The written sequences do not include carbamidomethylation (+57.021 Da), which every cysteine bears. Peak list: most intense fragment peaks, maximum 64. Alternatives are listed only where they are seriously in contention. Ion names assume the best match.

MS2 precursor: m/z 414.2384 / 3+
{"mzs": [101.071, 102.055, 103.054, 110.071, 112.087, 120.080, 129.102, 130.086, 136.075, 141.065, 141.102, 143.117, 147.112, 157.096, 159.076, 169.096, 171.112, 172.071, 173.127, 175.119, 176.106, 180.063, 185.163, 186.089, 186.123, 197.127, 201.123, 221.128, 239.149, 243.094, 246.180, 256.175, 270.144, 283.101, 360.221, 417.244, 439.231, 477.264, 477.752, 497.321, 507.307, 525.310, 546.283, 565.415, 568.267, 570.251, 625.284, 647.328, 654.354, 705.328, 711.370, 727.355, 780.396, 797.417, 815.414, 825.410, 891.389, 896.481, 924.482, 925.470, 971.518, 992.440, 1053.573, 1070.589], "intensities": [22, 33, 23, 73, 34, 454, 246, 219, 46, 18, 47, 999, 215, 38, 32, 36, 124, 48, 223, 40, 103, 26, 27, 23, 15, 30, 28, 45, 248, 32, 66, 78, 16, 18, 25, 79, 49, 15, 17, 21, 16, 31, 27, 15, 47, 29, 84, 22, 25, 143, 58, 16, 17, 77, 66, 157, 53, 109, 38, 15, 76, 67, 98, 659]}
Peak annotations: y1 +K at 147.112; y2 +V at 246.180; y3 +N at 360.221; y4 +G at 417.244; y5 +E at 546.283; y6 +T at 647.328; y8 +PA at 815.414; y9 +R at 971.518; y10 +V at 1070.589; b2 +GL at 171.112; y1-H2O at 129.102; y1-NH3 at 130.086; y8-H2O at 797.417; y9-H2O++ at 477.264; y9-NH3++ at 477.752; y10-NH3 at 1053.573; a2 at 143.117; int(PA-CO) at 141.102; int(PA) at 169.096; int(GN) at 172.071; int(VR) at 256.175; int(PAT) at 270.144; int(PATEGN) at 570.251; Imm-E at 102.055; Imm-R-NH3 at 112.087
Candidates, best first:
#1 GLVRPATEGNVK [99%]
Elemental formula: C53H93N17O17
Monoisotopic mass: 1239.6935 Da
Share of listed intensity explained: 57%
Cleavages seen: 9 of 11
Neutral mass: 1239.693 Da
Order taken from the database: G1-L2, P5-A6

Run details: Digestion enzyme: trypsin. The instrument in this experiment was Q Exactive. The peak lists were processed by MaxQuant, which moves fragments of known charge to their 1+ m/z.